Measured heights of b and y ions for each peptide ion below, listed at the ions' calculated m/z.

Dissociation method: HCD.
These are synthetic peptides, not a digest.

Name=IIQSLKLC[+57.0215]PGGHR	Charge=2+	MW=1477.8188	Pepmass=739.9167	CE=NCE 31
m/z | rel. int. % | ion
175.1190 | 24 | y1
227.1754 | 24 | b2
312.1779 | 5 | y2
355.2340 | 24 | b3
369.1993 | 2 | y3
426.2208 | 4 | y4
442.2660 | 26 | b4
462.7452 | 12 | y8²⁺
519.2873 | 7 | y9²⁺
523.2736 | 67 | y5
555.3501 | 6 | b5
562.8033 | 21 | y10²⁺
626.8326 | 67 | y11²⁺
796.3882 | 100 | y7
796.5291 | 16 | b7
924.4832 | 90 | y8
956.5598 | 11 | b8
1037.5673 | 30 | y9
1110.6340 | 1 | b10
1124.5994 | 59 | y10
1252.6580 | 33 | y11
1304.7144 | 5 | b12
//

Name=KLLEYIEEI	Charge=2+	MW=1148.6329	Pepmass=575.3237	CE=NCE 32
m/z | rel. int. % | ion
132.1019 | 100 | y1
242.1863 | 6 | b2
261.1445 | 12 | y2
355.2704 | 15 | b3
390.1871 | 4 | y3
484.3130 | 19 | b4
647.3763 | 60 | b5
760.4603 | 62 | b6
889.5029 | 61 | b7
1018.5455 | 38 | b8
//

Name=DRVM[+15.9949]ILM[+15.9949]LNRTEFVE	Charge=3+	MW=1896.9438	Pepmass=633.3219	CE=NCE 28
m/z | rel. int. % | ion
148.0604 | 52 | y1
247.1288 | 14 | y2
259.6232 | 1 | b4²⁺
316.1653 | 1 | b5²⁺
372.7073 | 4 | b6²⁺
394.1973 | 1 | y3
446.2250 | 5 | b7²⁺
518.2391 | 3 | b4
631.3232 | 9 | b5
637.8391 | 2 | b10²⁺
688.3629 | 3 | b11²⁺
744.4073 | 5 | b6
752.8842 | 56 | b12²⁺
826.4184 | 100 | b13²⁺
875.9526 | 57 | b14²⁺
891.4427 | 2 | b7
894.4316 | 3 | y7
1007.5156 | 3 | y8
1154.5510 | 2 | y9
//